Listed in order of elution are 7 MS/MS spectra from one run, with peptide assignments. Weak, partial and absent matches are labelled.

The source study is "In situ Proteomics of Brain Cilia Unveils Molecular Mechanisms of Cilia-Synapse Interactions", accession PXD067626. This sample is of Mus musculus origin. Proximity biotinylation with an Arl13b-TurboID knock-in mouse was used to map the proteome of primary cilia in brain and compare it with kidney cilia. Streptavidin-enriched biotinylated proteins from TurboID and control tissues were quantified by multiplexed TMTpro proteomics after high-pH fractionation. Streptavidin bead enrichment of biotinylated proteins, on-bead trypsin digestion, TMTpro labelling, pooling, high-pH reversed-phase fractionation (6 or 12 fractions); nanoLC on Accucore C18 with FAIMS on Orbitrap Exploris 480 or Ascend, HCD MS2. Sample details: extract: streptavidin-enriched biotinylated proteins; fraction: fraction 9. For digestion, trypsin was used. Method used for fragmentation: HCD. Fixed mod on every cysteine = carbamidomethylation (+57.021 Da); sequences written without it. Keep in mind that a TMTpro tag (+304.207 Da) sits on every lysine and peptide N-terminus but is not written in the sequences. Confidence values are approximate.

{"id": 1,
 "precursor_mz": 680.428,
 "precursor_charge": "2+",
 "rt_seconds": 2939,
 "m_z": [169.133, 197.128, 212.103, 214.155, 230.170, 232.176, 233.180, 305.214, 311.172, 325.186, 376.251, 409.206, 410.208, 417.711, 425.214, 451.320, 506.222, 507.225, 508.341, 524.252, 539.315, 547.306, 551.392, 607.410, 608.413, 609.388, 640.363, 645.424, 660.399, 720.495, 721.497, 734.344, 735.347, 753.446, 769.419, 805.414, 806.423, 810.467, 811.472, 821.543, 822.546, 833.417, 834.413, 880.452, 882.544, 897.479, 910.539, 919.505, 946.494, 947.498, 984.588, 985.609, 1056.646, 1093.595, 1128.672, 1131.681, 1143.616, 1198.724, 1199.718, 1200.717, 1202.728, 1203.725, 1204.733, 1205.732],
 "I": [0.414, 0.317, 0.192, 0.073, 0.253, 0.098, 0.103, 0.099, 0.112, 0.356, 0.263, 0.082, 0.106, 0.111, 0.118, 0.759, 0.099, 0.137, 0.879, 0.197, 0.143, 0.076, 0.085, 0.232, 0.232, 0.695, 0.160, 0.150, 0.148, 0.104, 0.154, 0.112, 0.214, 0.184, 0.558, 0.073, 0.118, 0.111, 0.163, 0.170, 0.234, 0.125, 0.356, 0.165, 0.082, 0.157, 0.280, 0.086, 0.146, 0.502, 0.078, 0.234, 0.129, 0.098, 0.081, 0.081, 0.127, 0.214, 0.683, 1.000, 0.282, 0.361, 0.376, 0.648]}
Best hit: AYTLGVK
Estimated confidence: more likely than not, 80%
Competing matches: none of these (less likely, 20%)
Peak annotations:
- y1, 451.320
- y3, 607.410
- y4, 720.495
- y5, 821.543
- b1, 376.251
- b2, 539.315
- b3, 640.363
- b4, 753.446
- b5, 810.467
- tag ion, 305.214

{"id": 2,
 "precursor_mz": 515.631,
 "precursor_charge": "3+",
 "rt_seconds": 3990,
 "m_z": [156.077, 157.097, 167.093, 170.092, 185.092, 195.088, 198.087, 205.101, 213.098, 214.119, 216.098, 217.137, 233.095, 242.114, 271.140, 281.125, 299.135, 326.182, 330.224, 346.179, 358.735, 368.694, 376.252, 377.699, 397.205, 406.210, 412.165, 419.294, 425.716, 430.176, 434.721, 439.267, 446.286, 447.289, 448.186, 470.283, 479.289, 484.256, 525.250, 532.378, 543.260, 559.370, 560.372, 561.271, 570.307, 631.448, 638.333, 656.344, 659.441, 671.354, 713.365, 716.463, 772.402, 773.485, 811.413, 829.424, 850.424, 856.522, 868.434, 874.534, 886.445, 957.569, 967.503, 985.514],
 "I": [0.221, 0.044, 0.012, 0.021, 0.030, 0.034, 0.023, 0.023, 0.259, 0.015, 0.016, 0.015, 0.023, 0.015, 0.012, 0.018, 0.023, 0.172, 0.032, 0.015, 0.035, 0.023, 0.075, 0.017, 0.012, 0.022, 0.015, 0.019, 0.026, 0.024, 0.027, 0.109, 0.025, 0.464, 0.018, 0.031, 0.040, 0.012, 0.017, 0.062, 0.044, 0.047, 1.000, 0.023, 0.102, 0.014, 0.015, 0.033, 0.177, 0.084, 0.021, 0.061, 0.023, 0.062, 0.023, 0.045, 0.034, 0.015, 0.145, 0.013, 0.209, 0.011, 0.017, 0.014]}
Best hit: AALVGGTTMIIGH
Estimated confidence: almost certain, 99%
Peak annotations:
- y1, 156.077
- y2, 213.098
- y3, 326.182
- y4, 439.267
- y5, 570.307
- y6, 671.354
- y7, 772.402
- y8, 829.424
- y9, 886.445
- y10, 985.514
- b1, 376.252
- b2, 447.289
- b3, 560.372
- b4, 659.441
- b5, 716.463
- b6, 773.485
- b7, 874.534
- y2-H2O, 195.088
- y7-H2O++, 377.699
- y8-H2O, 811.413
- y8-H2O++, 406.210
- y9-H2O, 868.434
- y9-H2O++, 434.721
- y10-H2O, 967.503
- y10-H2O++, 484.256
- b7-H2O, 856.522
- b8-H2O, 957.569
- a2, 419.294
- a3, 532.378
- a4, 631.448
- internal VG, 157.097
- internal GGT-H2O, 198.087
- internal TM-CO, 205.101
- internal VGG, 214.119
- internal GGT, 216.098
- internal TM, 233.095
- internal TMI, 346.179

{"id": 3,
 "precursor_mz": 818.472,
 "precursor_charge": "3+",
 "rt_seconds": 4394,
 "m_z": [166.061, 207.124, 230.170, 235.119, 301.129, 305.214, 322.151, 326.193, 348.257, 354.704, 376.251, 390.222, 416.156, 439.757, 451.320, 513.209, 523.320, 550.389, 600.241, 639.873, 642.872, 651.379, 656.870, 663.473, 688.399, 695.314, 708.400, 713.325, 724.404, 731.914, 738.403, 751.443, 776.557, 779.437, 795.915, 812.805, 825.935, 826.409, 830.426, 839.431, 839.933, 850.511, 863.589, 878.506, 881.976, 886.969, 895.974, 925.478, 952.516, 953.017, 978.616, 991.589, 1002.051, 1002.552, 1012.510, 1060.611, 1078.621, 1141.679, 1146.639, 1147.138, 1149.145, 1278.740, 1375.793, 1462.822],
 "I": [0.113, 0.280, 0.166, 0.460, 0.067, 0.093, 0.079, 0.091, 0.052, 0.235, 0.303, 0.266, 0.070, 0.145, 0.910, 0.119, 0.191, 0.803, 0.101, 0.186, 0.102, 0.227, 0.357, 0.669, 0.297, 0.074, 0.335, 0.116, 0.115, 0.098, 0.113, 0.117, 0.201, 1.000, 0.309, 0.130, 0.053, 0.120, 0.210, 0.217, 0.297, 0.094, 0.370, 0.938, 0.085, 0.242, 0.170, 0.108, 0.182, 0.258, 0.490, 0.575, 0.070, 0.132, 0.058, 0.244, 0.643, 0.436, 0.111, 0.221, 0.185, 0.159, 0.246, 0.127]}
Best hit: AFQGAVISPHYDSLLVK
Estimated confidence: almost certain, 99%
Peak annotations:
- y1, 451.320
- y2, 550.389
- y3, 663.473
- y4, 776.557
- y5, 863.589
- y6, 978.616
- y7, 1141.679
- y8, 1278.740
- y8++, 639.873
- y9, 1375.793
- y9++, 688.399
- y10, 1462.822
- y10++, 731.914
- b1, 376.251
- b2, 523.320
- b3, 651.379
- b4, 708.400
- b5, 779.437
- b6, 878.506
- b7, 991.589
- b8, 1078.621
- b10++, 656.870
- b11++, 738.403
- b12++, 795.915
- b13++, 839.431
- b14++, 895.974
- b15++, 952.516
- b16++, 1002.051
- b8-H2O, 1060.611
- b13-H2O++, 830.426
- b14-H2O++, 886.969
- a1, 348.257
- a5, 751.443
- a6, 850.511
- prec-NH3+++, 812.805
- internal PH-CO, 207.124
- internal PH, 235.119
- internal HY, 301.129
- internal SPH, 322.151
- internal HYD, 416.156
- internal PHYD, 513.209
- internal PHYDS, 600.241
- internal PHYDSL, 713.325
- tag ion, 305.214
- b13++ isotope, 839.933
- b15++ isotope, 953.017
- b16++ isotope, 1002.552

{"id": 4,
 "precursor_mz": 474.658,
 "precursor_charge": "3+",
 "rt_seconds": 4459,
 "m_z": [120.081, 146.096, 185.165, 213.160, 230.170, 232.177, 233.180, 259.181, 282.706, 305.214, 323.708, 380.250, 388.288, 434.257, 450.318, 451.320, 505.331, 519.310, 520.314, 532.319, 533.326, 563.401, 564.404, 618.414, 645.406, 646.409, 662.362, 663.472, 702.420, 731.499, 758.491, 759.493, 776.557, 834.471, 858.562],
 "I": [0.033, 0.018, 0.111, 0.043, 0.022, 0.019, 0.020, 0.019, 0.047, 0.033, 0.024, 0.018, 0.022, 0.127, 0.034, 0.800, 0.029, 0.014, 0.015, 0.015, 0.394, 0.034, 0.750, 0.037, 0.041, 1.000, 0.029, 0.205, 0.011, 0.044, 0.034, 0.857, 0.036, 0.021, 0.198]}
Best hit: EVLLVLK
Estimated confidence: highly likely, 95%
Peak annotations:
- y1, 451.320
- y2, 564.404
- y2++, 282.706
- y3, 663.472
- y4, 776.557
- b1, 434.257
- b2, 533.326
- b3, 646.409
- b4, 759.493
- b5, 858.562
- a2, 505.331
- a3, 618.414
- a4, 731.499
- internal VL-CO, 185.165
- internal VL, 213.160
- tag ion, 305.214

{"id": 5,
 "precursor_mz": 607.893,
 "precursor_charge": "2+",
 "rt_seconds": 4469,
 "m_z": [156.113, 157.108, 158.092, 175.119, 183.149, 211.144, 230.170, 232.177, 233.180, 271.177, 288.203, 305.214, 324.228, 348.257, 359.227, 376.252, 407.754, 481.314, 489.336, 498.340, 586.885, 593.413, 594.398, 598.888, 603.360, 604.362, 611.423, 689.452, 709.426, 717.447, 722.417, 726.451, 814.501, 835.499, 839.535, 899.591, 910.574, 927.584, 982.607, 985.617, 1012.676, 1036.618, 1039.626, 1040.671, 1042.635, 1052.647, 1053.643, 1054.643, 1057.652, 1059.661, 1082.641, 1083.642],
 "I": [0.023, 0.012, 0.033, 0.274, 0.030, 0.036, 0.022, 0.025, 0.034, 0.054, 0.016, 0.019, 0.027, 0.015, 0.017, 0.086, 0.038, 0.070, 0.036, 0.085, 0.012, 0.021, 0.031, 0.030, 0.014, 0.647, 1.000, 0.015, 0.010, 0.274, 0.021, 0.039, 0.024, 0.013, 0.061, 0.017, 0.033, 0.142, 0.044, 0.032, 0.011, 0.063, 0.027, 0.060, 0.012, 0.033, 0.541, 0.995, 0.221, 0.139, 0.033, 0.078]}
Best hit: ALDLPLLR
Estimated confidence: almost certain, 99%
Peak annotations:
- y1, 175.119
- y2, 288.203
- y4, 498.340
- y5, 611.423
- y6, 726.451
- y7, 839.535
- b1, 376.252
- b2, 489.336
- b3, 604.362
- b4, 717.447
- b5, 814.501
- b6, 927.584
- b7, 1040.671
- y1-H2O, 157.108
- y1-NH3, 158.092
- y2-NH3, 271.177
- y4-NH3, 481.314
- y5-NH3, 594.398
- y6-NH3, 709.426
- a1, 348.257
- a4, 689.452
- a6, 899.591
- a7, 1012.676
- prec-H2O++, 598.888
- internal LP-CO, 183.149
- internal LP, 211.144
- internal LPL, 324.228
- tag ion, 305.214

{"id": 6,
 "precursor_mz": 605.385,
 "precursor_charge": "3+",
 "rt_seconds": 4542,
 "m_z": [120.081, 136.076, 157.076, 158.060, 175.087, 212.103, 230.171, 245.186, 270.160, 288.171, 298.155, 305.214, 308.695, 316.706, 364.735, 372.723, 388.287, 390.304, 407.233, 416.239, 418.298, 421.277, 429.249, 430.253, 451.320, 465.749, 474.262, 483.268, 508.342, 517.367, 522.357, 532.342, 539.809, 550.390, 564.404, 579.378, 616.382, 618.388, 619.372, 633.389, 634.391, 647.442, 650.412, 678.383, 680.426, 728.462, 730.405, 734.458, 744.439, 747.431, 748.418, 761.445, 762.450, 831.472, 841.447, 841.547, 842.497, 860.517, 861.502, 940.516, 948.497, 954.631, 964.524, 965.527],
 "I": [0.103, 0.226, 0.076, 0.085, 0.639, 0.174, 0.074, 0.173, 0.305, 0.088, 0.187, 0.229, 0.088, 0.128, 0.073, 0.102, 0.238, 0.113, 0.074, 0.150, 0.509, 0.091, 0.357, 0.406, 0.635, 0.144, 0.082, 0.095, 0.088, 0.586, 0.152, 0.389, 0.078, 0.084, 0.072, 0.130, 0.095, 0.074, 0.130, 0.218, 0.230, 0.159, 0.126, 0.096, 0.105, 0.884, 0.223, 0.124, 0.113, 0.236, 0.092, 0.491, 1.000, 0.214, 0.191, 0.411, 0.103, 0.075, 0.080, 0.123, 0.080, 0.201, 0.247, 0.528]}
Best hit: IVPNILLE(-h2o)QGK
Estimated confidence: highly likely, 90%
Peak annotations:
- y1, 451.320
- y2, 508.342
- y4, 747.431
- y5, 860.517
- b1, 418.298
- b2, 517.367
- b4, 728.462
- b5, 841.547
- b6, 954.631
- y3-H2O, 618.388
- y3-NH3, 619.372
- y4-NH3, 730.405
- a1, 390.304
- tag ion, 305.214

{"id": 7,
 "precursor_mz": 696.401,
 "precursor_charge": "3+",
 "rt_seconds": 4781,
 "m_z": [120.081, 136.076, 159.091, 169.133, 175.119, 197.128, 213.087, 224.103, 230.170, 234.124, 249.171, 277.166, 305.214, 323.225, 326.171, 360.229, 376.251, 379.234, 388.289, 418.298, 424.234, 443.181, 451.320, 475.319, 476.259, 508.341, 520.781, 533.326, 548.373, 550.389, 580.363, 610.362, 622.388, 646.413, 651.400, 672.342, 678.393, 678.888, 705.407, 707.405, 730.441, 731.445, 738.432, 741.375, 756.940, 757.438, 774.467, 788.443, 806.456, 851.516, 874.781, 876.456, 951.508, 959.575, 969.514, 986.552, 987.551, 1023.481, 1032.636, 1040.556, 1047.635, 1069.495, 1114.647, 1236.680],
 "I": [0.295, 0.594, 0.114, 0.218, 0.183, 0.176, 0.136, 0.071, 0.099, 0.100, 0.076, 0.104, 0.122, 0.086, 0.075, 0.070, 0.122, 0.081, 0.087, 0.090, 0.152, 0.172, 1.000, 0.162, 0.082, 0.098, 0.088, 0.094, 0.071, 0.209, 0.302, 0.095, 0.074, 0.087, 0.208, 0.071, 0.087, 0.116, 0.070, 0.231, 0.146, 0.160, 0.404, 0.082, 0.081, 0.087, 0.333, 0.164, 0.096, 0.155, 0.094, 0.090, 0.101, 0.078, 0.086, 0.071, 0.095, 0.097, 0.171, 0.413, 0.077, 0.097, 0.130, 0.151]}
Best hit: LDLQPDLYCLVK with an M+2 precursor
Estimated confidence: almost certain, 98%
Peak annotations:
- y1, 451.320
- y2, 550.389
- b1, 418.298
- b2, 533.326
- b3, 646.413
- b4, 774.467
- b6, 986.552
- b4-NH3, 757.438
- b6-NH3, 969.514
- internal PDL, 326.171
- imm. Y, 136.076
- tag ion, 305.214
- b6 isotope, 987.551